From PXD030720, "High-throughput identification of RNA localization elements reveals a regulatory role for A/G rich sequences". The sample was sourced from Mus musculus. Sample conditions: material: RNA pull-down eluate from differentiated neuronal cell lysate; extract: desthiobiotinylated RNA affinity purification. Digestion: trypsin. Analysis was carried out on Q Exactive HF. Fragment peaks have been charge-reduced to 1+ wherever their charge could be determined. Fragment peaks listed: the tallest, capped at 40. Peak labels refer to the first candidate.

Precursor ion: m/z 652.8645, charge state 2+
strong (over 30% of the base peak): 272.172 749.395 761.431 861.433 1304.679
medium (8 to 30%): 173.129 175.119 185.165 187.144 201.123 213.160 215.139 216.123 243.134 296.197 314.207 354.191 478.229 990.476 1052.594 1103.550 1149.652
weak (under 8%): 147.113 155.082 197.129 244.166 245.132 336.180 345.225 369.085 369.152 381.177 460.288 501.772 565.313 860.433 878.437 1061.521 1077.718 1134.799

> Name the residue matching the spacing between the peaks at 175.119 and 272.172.
Observed difference: 97.053. Matching residue: proline (P). Residue mass: 97.053.

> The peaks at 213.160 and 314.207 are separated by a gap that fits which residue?
The gap amounts to 101.047; the matching residue is threonine (T) at residue mass 101.048.

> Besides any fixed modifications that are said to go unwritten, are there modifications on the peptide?
None to report.

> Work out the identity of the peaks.
175.119 (y1) | 272.172 (y2) | 749.395 (y7) | 878.437 (y8) | 213.160 (b2) | 314.207 (b3) | 860.433 (y8-H2O) | 296.197 (b3-H2O) | 185.165 (a2) | 187.144 (int(LT-CO)) | 197.129 (int(LT-H2O)) | 215.139 (int(LT)) | 243.134 (int(IE)) | 381.177 (int(PPAD)) | 478.229 (int(PPPAD))

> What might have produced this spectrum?
VLTIEPPPADPR [firm, 99%]

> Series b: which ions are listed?
b2 and b3.

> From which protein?
Ankyrin repeat and BTB/POZ domain-containing protein 1 (Abtb1, Q99LJ2), residues 225 to 236 (other genes whose proteins hold it: 1).